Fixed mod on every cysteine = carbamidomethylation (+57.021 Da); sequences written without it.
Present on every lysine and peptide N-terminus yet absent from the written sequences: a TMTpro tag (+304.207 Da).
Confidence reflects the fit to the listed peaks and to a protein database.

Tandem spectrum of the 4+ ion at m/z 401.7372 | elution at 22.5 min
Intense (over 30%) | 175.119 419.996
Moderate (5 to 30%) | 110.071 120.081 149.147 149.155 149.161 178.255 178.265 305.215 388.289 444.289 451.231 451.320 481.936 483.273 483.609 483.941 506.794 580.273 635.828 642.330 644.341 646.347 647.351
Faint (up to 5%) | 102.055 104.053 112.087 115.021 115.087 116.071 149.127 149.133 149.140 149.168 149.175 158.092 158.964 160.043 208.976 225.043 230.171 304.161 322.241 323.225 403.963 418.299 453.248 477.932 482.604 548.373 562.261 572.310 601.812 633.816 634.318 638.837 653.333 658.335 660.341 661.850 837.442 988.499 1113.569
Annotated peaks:
m/z 175.119: y1 +R
m/z 304.161: y2 +E
m/z 451.231: y3 +F
m/z 580.273: y4 +E
m/z 506.794: y5^2 +K
m/z 572.310: y6^2 +M
m/z 158.092: y1-17
m/z 562.261: y4-18
m/z 102.055: immonium E
m/z 104.053: immonium M
m/z 112.087: immonium R-17
m/z 120.081: immonium F
m/z 305.215: intact tag
Shortlist: {"RMKEFER": 0.99}
PTMs: only the fixed ones
Elemental formula: C58[13C]14H120N16[15N]4O18S
Monoisotopic mass: 1602.9161 Da
Backbone bonds with an ion: 6 of 6
Taxon: Mus musculus
Measured neutral mass: 1602.920 Da

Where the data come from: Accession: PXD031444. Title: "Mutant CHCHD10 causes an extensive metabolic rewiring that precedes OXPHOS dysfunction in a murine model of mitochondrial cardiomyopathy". The origin of the sample is Mus musculus. Conditions of this sample: material: heart. Proteins were subjected to digestion with trypsin. Acquired on Orbitrap Fusion Lumos with HCD.